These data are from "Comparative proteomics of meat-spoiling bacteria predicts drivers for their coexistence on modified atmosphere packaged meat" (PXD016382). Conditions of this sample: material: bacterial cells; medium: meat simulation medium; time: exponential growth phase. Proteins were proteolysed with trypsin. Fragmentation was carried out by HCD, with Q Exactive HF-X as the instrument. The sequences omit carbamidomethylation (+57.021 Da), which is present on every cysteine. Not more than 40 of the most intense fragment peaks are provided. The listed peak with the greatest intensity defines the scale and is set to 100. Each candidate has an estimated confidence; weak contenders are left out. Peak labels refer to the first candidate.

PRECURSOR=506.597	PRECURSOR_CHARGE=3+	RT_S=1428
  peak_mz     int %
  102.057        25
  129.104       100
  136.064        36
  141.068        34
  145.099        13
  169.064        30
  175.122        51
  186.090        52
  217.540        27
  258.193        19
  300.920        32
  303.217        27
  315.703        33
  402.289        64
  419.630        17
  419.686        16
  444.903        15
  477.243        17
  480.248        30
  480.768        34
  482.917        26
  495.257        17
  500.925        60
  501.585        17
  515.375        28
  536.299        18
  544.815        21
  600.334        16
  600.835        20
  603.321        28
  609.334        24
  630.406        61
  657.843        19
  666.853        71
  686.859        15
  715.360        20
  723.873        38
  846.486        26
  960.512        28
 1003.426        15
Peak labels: 102.057 [immonium E], 169.064 [b2-NH3], 175.122 [y1], 186.090 [b2], 258.193 [y4^2], 303.217 [y2], 315.703 [y5^2], 402.289 [y3], 444.903 [y11^3], 480.768 [y8^2], 482.917 [y12^3], 500.925 [p-NH3^3], 515.375 [y4], 536.299 [y9-NH3^2], 544.815 [y9^2], 600.334 [y10-H2O^2], 600.835 [y10-NH3^2], 609.334 [y10^2], 630.406 [y5], 657.843 [y11-H2O^2], 666.853 [y11^2], 715.360 [y12-NH3^2], 723.873 [y12^2], 846.486 [y7], 960.512 [y8], 1003.426 [b9]
Assignment: ANDEKNSEDIVKR (99%)
Mods: none | Chemical formula: C61H104N20O25 | Calculated monoisotopic mass: 1516.7481 Da | Share of listed intensity explained: 68% | Bond coverage: 11 of 12 | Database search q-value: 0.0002 | Protein match: Penicillin-binding transpeptidase domain-containing protein (CNY62_03105, A0A1D2LX13) | Taxon: Brochothrix thermosphacta | Neutral mass: 1516.769 Da | Stretches of unproven order: S7-E8